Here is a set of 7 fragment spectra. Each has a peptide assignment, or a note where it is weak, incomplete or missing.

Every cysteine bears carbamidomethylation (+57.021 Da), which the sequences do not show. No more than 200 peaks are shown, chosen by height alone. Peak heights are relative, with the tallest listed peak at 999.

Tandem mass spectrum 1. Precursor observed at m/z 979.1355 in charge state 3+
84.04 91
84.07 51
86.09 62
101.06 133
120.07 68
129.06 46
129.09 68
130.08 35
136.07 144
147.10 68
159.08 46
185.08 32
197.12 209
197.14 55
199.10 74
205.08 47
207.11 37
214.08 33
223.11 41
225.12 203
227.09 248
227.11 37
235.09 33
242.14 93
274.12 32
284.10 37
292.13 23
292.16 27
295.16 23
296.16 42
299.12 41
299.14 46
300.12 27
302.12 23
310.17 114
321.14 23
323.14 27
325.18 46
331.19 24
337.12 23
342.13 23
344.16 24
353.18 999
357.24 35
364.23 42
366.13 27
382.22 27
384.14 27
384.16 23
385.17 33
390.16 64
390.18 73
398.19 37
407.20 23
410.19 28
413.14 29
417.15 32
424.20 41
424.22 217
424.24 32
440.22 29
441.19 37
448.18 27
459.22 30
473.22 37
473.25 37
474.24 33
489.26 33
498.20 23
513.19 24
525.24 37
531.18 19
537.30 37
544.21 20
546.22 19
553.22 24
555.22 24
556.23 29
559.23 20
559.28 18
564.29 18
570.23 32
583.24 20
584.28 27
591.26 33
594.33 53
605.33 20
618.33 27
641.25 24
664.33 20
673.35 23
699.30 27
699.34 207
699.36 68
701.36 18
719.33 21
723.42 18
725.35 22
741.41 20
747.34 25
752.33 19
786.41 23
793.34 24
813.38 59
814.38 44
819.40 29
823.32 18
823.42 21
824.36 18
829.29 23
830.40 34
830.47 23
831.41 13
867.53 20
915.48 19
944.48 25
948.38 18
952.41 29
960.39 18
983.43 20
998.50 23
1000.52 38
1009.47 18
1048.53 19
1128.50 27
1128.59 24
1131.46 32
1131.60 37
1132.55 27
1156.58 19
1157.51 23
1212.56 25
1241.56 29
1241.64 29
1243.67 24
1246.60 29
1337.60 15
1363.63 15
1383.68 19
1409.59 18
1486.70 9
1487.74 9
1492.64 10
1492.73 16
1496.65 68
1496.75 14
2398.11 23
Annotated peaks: 310.17 (y2), 473.25 (y3), 699.34 (y5), 353.18 (b3), 424.22 (b4), 537.30 (b5), 594.33 (b6), 741.41 (b7), 584.28 (y4-H2O), 813.38 (y13-H2O^2+), 407.20 (b4-NH3), 325.18 (a3)
Candidates:
1. [Gln->pyro-Glu]-QIQALGFSYDWDREINTTDPEYYK	good, 90%
Elemental formula: C134H187N31O44 | Matched intensity: 27% | Bond coverage: 8 of 23 | Precursor neutral mass: 2934.385 Da

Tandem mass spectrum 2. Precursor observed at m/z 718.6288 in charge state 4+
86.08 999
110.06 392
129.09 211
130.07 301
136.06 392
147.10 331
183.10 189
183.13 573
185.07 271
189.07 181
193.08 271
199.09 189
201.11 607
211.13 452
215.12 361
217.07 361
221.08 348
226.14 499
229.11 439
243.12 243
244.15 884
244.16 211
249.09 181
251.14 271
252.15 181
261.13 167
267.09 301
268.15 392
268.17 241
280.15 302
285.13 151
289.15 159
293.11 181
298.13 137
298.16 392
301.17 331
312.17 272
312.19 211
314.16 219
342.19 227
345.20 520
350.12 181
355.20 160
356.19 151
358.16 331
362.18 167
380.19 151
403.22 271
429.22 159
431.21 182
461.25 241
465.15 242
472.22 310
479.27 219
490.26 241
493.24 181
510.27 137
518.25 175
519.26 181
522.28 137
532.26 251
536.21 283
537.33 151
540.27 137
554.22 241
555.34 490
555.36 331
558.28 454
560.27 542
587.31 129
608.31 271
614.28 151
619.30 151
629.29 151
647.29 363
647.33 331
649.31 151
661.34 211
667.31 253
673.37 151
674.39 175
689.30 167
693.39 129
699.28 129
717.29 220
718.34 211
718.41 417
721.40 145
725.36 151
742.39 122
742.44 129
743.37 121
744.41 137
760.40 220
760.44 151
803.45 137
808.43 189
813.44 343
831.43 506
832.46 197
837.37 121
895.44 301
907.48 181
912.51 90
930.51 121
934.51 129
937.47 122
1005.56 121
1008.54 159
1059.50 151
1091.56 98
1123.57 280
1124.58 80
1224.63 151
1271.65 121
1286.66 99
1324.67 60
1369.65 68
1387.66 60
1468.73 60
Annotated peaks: 244.16 (y2), 555.36 (y5), 934.51 (y8), 1271.65 (y11), 742.39 (y13^2+), 355.20 (b4), 647.29 (b6), 760.40 (b7), 831.43 (b8), 930.51 (b9), 537.33 (y5-H2O), 629.29 (b6-H2O)
Candidates:
1. SPLGYELAVTDIEVIHEATDYPITPK	tentative, 60%
Precursor neutral mass: 2870.486 Da

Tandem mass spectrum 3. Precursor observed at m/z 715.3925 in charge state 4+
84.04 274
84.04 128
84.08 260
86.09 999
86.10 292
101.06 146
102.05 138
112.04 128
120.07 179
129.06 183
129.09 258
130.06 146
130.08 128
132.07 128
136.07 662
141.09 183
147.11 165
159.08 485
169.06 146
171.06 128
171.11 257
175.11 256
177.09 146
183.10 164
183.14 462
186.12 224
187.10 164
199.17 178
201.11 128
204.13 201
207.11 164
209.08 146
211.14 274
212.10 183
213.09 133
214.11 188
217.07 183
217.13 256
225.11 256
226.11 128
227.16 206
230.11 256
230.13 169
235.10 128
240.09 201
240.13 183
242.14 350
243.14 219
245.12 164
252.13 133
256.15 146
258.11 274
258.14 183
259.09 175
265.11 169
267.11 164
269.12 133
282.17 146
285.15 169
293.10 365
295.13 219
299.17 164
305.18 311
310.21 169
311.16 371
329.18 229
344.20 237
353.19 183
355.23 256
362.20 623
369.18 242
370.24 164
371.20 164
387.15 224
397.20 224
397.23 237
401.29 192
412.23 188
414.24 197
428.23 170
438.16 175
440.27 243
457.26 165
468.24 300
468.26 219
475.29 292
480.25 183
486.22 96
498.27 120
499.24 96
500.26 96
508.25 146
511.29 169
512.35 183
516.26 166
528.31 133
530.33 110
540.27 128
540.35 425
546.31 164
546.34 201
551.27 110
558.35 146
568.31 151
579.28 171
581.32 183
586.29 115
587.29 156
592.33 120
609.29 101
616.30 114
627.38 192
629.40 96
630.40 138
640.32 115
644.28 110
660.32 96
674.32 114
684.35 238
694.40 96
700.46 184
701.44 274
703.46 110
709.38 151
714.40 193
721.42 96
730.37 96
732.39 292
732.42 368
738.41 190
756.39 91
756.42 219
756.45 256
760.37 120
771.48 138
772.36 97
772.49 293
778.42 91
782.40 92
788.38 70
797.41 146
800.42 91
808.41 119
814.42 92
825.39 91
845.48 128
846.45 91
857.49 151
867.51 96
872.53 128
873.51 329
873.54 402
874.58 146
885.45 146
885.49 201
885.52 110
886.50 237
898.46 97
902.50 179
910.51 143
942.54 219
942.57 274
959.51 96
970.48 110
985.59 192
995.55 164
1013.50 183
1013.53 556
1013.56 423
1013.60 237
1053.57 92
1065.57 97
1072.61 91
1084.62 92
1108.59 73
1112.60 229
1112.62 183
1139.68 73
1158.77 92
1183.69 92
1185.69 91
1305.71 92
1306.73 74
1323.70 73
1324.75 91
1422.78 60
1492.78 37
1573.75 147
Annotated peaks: 305.18 (y3), 362.20 (y4), 475.29 (y5), 732.39 (y7), 845.48 (y8), 942.54 (y9), 1305.71 (y12), 540.35 (b6), 627.38 (b7), 756.42 (b8), 885.45 (b9), 1013.53 (b10), 1112.60 (b11), 528.31 (y6-H2O), 414.24 (y8-H2O^2+), 1053.57 (y10-H2O), 738.41 (b8-H2O), 498.27 (b10-H2O^2+), 1323.70 (b14-H2O), 1422.78 (b15-H2O), 885.49 (b18-H2O^2+), 86.10 (L/I immonium)
Candidates:
1. KGLAGLSEEQVAASVIAYEPIWAIGTGK	good, 90%
Elemental formula: C130H208N32O40 | Matched intensity: 14% | Bond coverage: 13 of 27 | Precursor neutral mass: 2857.541 Da

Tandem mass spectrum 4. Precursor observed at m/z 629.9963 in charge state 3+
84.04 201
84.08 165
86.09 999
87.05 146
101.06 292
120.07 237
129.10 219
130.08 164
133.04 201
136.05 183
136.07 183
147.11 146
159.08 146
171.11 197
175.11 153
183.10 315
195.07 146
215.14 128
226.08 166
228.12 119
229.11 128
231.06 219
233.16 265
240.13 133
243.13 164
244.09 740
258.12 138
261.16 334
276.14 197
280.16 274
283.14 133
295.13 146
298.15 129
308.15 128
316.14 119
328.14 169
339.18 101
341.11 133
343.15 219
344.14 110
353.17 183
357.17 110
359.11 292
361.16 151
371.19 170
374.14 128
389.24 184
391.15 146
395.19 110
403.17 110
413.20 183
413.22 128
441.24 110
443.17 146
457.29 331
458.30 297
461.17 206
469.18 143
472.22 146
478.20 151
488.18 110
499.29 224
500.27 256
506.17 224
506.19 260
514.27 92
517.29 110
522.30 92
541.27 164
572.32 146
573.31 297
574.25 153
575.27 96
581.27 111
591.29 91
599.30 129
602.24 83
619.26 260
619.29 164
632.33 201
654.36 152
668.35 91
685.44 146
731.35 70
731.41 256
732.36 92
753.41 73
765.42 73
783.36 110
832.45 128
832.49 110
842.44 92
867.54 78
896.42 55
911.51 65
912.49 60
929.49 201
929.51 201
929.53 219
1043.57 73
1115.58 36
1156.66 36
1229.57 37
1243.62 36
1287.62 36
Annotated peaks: 389.24 (y3), 517.29 (y4), 632.33 (y5), 731.41 (y6), 832.45 (y7), 929.49 (y8), 229.11 (b2), 344.14 (b3), 619.26 (b5), 732.36 (b6), 499.29 (y4-H2O), 500.27 (y4-NH3), 308.15 (y5-NH3^2+), 602.24 (b5-NH3), 316.14 (a3)
Candidates:
1. IDDQFIINPTVDQLEK	good, 90%
Elemental formula: C84H134N20O29 | Matched intensity: 14% | Bond coverage: 10 of 15 | Precursor neutral mass: 1886.967 Da

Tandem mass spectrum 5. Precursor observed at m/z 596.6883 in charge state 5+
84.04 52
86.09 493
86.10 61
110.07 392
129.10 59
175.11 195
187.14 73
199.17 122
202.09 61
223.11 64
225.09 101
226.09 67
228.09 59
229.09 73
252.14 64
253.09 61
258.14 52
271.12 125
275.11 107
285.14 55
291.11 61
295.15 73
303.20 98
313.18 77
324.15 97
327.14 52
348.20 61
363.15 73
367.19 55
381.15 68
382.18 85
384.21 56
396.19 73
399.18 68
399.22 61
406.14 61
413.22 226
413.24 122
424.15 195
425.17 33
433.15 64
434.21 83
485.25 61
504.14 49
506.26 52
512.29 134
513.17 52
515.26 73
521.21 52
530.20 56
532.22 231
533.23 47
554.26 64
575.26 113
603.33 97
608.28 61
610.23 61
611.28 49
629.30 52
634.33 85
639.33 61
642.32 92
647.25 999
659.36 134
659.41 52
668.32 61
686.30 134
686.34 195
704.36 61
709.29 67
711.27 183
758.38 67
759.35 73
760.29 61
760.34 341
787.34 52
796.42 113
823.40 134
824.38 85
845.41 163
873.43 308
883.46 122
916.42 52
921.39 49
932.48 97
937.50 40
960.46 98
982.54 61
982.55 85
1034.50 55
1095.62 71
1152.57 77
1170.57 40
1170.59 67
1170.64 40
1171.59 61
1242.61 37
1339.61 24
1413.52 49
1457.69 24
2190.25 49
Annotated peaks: 629.30 (y5), 823.40 (y7), 960.46 (y8), 1170.57 (y10), 532.22 (b4), 647.25 (b5), 760.34 (b6), 873.43 (b7), 611.28 (y5-H2O), 668.32 (y6-H2O), 1152.57 (y10-H2O), 271.12 (b2-NH3), 399.18 (b3-H2O), 381.15 (internal ADHG)
Candidates:
1. MREDDLLIITADHGNDPIHHGTDHTR	good, 90%
Elemental formula: C124H195N41O43S | Matched intensity: 26% | Bond coverage: 8 of 25 | Precursor neutral mass: 2978.405 Da

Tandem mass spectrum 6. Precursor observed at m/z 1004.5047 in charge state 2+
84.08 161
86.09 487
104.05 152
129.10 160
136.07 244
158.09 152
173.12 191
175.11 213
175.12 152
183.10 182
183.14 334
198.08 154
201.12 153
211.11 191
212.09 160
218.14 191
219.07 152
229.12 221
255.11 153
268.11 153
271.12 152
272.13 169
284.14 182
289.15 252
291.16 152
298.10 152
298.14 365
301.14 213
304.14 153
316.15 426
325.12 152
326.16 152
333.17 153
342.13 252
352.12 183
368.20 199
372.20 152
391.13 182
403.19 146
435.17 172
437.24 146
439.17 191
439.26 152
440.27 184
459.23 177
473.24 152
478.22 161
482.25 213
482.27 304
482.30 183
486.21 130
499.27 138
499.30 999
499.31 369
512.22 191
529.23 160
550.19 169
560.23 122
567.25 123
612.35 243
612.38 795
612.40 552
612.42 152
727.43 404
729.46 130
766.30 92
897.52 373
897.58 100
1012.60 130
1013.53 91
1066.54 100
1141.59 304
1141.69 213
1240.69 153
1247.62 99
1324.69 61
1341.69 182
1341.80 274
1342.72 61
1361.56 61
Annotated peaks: 175.12 (y1), 499.30 (y4), 612.38 (y5), 897.52 (y8), 1141.59 (y10), 1341.69 (y12), 201.12 (b2), 316.15 (b3), 272.13 (y2-NH3), 482.27 (y4-NH3), 1324.69 (y12-NH3), 298.14 (b3-H2O), 486.21 (b5-H2O), 391.13 (internal SDMG)
Candidates:
1. LSDMGYTVEDLGDIPINR	good, 90%
Elemental formula: C86H138N22O31S | Matched intensity: 27% | Bond coverage: 8 of 17 | Precursor neutral mass: 2006.995 Da

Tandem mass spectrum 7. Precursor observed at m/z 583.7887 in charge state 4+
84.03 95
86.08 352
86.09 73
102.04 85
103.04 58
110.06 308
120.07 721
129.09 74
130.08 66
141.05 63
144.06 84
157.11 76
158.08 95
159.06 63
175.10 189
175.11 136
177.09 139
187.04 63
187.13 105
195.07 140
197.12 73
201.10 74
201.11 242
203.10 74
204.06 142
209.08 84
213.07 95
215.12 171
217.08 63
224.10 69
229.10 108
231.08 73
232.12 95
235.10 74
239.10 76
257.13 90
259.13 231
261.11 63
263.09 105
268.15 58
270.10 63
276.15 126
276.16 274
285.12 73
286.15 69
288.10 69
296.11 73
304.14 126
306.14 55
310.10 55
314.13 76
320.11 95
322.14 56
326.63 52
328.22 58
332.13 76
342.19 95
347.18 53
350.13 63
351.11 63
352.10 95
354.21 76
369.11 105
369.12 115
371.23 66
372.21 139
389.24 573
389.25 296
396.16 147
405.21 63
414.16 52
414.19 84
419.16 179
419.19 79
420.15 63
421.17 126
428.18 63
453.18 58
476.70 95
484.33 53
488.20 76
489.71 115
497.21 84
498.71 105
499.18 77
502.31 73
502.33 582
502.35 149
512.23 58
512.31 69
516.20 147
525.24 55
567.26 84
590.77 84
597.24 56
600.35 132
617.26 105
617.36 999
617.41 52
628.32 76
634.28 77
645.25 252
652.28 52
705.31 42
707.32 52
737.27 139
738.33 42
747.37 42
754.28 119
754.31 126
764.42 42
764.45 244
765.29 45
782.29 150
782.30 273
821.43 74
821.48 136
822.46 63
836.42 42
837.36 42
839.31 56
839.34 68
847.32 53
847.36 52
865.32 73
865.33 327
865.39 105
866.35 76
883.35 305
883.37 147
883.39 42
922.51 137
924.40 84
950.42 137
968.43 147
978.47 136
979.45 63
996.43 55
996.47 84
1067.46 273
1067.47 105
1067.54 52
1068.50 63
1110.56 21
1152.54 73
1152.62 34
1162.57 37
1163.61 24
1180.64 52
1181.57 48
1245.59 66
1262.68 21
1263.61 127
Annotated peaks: 389.25 (y3), 502.33 (y4), 617.36 (y5), 764.42 (y6), 821.43 (y7), 922.51 (y8), 516.20 (b4), 645.25 (b5), 782.30 (b6), 883.35 (b7), 996.43 (b8), 498.71 (b8^2+), 1067.47 (b9), 590.77 (b10^2+), 130.08 (y2-NH3^2+), 484.33 (y4-H2O), 314.13 (b5-H2O^2+), 865.33 (b7-H2O), 489.71 (b8-H2O^2+), 1263.61 (b11-H2O), 488.20 (a4), 754.31 (a6), 328.22 (internal ILT), 421.17 (internal TGFD), 86.09 (L/I immonium)
Candidates:
1. CAHFEHTIAITETGFDILTR	firm, 99%
Elemental formula: C103H158N28O32S | Matched intensity: 27% | Bond coverage: 13 of 19 | Precursor neutral mass: 2331.126 Da

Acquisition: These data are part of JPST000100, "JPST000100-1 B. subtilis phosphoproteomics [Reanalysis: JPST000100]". The sample is from Bacillus subtilis. Digestion was done with trypsin. Measured on TripleTOF 5600.